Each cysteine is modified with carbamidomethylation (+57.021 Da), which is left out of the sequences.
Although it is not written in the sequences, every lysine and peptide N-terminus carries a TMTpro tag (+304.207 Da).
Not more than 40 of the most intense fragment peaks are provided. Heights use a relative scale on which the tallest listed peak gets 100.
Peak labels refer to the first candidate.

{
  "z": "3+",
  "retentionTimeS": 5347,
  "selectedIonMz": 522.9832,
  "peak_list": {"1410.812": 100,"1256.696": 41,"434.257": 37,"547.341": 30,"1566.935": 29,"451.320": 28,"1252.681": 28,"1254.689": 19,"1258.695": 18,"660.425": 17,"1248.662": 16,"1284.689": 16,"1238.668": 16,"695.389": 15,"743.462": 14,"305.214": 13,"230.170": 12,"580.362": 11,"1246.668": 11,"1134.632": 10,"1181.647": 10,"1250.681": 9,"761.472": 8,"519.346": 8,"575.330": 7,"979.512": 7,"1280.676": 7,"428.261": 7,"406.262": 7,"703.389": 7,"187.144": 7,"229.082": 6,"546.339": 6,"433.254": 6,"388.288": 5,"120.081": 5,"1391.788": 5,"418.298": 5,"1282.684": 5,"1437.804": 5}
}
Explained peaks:
y1+ +K: 451.32
y3+ +E[+21.9819]T: 703.39
b1+ +T: 406.26
b2+ +I: 519.35
parent+: 1566.94
immonium F: 120.08
cleaved tag: 305.21
Proposed sequence: TIVFVETK with a sodium ion in place of a proton (+21.982 Da); the site is not settled (0.20) or TLVFVETK, carrying a sodium ion in place of a proton (+21.982 Da) at an undetermined site (0.20)
Leucine and isoleucine cannot be told apart here.

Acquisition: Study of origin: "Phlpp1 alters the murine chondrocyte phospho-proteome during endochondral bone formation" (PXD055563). Sample origin: Mus musculus. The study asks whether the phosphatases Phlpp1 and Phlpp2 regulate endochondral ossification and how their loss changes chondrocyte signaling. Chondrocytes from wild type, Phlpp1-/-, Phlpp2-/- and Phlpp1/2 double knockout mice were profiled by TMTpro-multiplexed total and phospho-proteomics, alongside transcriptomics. Conditions of this sample: material: chondrocytes; extract: total protein (unenriched); fraction: 02. Digest: trypsin. Tandem mass spectra were obtained on Orbitrap Fusion Lumos.